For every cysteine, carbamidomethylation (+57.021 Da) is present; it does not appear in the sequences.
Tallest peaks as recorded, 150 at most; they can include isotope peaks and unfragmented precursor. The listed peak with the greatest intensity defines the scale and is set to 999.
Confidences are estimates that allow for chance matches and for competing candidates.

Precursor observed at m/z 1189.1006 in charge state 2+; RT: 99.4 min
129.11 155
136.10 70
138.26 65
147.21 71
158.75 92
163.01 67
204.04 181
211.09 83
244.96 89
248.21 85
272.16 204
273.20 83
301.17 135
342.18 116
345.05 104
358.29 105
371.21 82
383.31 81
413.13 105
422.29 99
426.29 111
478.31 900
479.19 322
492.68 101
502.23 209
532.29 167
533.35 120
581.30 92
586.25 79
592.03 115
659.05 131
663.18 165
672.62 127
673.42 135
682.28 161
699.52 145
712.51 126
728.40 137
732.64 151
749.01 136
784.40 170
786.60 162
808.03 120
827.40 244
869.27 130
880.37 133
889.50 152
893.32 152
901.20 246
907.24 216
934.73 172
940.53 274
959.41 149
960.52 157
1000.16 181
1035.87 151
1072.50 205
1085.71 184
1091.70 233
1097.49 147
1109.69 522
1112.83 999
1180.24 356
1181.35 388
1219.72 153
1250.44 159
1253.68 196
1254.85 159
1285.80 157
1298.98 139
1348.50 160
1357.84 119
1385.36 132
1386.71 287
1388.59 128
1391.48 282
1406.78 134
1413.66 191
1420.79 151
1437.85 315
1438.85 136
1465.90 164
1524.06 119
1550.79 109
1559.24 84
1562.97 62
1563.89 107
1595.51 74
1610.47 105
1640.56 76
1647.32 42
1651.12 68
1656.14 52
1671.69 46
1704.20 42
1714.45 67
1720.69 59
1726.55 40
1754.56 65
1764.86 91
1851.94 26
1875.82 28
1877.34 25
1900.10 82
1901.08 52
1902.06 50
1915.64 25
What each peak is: 147.21 y1; 478.31 y4; 1437.85 y13; 1550.79 y14; 272.16 b2; 502.23 b4; 728.40 b6; 827.40 b7; 940.53 b8; 1253.68 b11; 1900.10 b17; 129.11 a1 or y1-H2O; 1180.24 precursor-H2O++; 479.19 y4 isotope; 1254.85 b11 isotope; 1438.85 y13 isotope; 1901.08 b17 isotope
Top candidate: RDDDLLVLPTDAALFEDPSFK
Estimated probability: 99%
Mods: none
Formula: C107H165N25O36
Precursor mass error: +0.7 ppm
Intensity explained: 24%
Bond coverage: 8 of 20
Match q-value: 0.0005

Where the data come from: The analysed material came from Arabidopsis thaliana. Sample conditions: material: seedlings; time: 10 days old. Enzyme used for proteolysis: trypsin. Instrument | Orbitrap Fusion. Fragment masses are of low resolution, good to about 0.5 m/z.